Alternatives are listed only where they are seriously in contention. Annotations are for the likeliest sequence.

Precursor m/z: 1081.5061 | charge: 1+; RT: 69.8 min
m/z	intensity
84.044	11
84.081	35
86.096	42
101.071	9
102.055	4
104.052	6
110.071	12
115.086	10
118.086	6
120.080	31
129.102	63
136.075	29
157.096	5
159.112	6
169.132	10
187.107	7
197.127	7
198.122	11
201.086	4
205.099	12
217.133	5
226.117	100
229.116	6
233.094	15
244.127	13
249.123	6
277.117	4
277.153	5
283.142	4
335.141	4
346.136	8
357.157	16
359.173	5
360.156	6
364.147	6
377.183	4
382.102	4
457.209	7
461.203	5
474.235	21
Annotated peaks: {"118.086": "y1 +V", "249.123": "y2 +M", "377.183": "y3 +Q", "474.235": "y4 +P", "233.094": "b2 +TM", "461.203": "b4 +ID", "359.173": "y3-H2O", "457.209": "y4-NH3", "205.099": "a2", "357.157": "internal PQM", "360.156": "internal MID", "84.044": "Imm-Q-NH3", "86.096": "Imm-L/I", "101.071": "Imm-Q", "104.052": "Imm-M", "120.080": "Imm-F"}
Peptide candidates:
- TMIDFPQMV: 99%
Molecular formula: C48H76N10O14S2
Monoisotopic mass: 1080.4984 Da
Intensity explained: 36%
Order not shown by the fragments: T1-M2, I3-D4

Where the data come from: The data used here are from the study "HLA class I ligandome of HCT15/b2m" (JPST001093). The sample analysed here came from Homo sapiens. The experiment did not involve protease digestion of the sample. For these measurements the instrument was Q Exactive.